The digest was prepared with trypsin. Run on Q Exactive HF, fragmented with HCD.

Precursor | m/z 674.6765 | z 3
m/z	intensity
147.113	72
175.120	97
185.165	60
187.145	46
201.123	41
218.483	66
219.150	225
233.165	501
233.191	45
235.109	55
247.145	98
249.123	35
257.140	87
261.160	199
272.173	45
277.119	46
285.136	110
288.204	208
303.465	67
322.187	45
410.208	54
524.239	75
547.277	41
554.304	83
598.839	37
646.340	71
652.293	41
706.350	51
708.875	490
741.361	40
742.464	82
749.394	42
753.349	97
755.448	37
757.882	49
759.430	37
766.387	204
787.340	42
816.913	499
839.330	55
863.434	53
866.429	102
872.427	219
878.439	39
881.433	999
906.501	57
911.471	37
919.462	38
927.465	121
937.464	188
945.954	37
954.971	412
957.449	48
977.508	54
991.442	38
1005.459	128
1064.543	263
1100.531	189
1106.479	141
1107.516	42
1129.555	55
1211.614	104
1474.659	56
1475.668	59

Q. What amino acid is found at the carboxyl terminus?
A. Arginine [R].

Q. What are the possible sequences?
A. {"LFETDGYLRPFEHEIR": "99%"}

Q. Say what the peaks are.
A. 175.120 = y(1); 233.165 = a(2); 249.123 = int FE-CO; 261.160 = b(2); 277.119 = int FE; 288.204 = y(2); 554.304 = y(4); 708.875 = y(11) 2+; 757.882 = y(12)-NH3 2+; 766.387 = y(12) 2+; 816.913 = y(13) 2+; 872.427 = y(14)-H2O 2+; 881.433 = y(14) 2+; 927.465 = y(7); 945.954 = y(15)-H2O 2+; 954.971 = y(15) 2+

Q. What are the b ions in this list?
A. b2.

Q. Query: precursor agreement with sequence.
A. With a calculated m/z of 674.6742, the error comes to +3.5 ppm.

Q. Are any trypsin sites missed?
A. No.